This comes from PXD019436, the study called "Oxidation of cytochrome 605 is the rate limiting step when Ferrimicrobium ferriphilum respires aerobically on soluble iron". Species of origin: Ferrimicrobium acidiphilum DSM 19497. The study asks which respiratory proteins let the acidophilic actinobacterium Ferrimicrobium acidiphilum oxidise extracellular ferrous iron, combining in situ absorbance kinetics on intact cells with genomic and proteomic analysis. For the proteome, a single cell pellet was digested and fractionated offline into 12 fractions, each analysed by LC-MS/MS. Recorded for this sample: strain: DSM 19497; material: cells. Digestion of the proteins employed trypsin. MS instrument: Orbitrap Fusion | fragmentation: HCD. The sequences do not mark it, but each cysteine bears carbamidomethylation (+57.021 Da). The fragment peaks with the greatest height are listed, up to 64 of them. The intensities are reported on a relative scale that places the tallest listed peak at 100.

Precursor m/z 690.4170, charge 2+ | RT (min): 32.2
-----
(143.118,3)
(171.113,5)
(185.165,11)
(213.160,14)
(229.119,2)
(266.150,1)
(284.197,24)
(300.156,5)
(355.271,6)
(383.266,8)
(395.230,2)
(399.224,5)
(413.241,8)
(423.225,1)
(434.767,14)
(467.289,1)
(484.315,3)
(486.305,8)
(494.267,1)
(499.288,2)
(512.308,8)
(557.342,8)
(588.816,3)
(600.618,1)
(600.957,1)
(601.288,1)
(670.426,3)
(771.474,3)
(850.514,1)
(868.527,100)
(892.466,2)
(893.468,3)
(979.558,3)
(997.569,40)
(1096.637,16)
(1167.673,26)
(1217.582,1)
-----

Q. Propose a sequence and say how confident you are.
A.
1. VIAVEPTLAPTIR (confidence 0.99)

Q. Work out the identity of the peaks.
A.
m/z 143.118: AV-CO internal
m/z 171.113: AV internal
m/z 185.165: a2
m/z 213.160: b2
m/z 229.119: VE internal
m/z 284.197: b3
m/z 300.156: AVE internal
m/z 355.271: a4
m/z 383.266: b4
m/z 413.241: IAVE internal
m/z 434.767: y8(2+)
m/z 484.315: a5
m/z 486.305: y4
m/z 499.288: y9(2+)
m/z 512.308: b5
m/z 557.342: y5
m/z 670.426: y6
m/z 771.474: y7
m/z 850.514: y8-H2O
m/z 868.527: y8
m/z 979.558: y9-H2O
m/z 997.569: y9
m/z 1096.637: y10
m/z 1167.673: y11

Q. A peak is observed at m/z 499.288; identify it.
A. m/z 499.288 is identified as y9(2+), representing the last 9 residues (EPTLAPTIR), charge 2+.

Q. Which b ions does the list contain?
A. b2, b3, b4 and b5.